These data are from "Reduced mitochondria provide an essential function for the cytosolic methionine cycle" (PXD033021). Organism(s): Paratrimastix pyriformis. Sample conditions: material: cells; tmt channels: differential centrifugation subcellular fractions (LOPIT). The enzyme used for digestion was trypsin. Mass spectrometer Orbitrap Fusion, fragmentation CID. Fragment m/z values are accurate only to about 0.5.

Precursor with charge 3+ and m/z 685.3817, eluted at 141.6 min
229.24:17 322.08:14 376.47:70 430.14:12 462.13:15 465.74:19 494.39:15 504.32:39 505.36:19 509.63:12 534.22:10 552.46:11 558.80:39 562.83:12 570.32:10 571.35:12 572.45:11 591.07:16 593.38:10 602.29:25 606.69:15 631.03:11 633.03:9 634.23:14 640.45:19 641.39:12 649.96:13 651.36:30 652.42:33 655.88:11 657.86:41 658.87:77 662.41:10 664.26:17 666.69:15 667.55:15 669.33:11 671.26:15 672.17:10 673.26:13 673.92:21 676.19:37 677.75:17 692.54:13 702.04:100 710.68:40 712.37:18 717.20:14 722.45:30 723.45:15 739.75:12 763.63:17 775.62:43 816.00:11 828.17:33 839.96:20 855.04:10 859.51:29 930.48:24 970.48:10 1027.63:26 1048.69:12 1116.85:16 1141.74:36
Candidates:
1. [TMT6plex]-NLLAAFAGESQ[Deamidated]AFQK[TMT6plex], 0.55
2. [TMT6plex]-NLLAAFAGESQAFQ[Deamidated]K[TMT6plex], 0.40
From protein: Rubrerythrin family protein (PAPYR_10151, A0ABQ8U6J6); Organism: Paratrimastix pyriformis
Peak identities (top candidate):
504.32  y2
651.36  y3
722.45  y4
534.22  y7^2
562.83  y8^2
570.32  b3
712.37  b5
859.51  b6
930.48  b7
465.74  b7^2
494.39  b8^2
558.80  b9^2
602.29  b10^2
775.62  b13^2
839.96  b14^2
593.38  b10-18^2
657.86  b11-18^2
723.45  y4 iso1